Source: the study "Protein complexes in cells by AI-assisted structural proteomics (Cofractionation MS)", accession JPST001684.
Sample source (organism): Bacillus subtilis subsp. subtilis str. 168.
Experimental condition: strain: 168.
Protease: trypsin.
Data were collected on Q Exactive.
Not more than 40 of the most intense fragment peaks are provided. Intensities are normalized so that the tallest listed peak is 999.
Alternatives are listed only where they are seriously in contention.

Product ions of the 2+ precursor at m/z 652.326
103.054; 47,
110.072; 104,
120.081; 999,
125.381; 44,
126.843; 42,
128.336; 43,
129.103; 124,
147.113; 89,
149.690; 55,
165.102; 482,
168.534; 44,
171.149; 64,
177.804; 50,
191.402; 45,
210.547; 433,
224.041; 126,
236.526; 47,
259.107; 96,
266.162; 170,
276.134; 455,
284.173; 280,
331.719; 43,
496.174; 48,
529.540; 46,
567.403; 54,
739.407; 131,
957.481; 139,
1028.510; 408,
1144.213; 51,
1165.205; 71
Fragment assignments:
ion	m/z
y1	147.113
y2	284.173
y7	739.407
y9	957.481
y10	1028.510
b2	276.134
y1-H2O	129.103
y2-H2O	266.162
b2-NH3	259.107
imm. H	110.072
imm. F	120.081
Call: FQASMGAE[Methyl]AIHK - 35%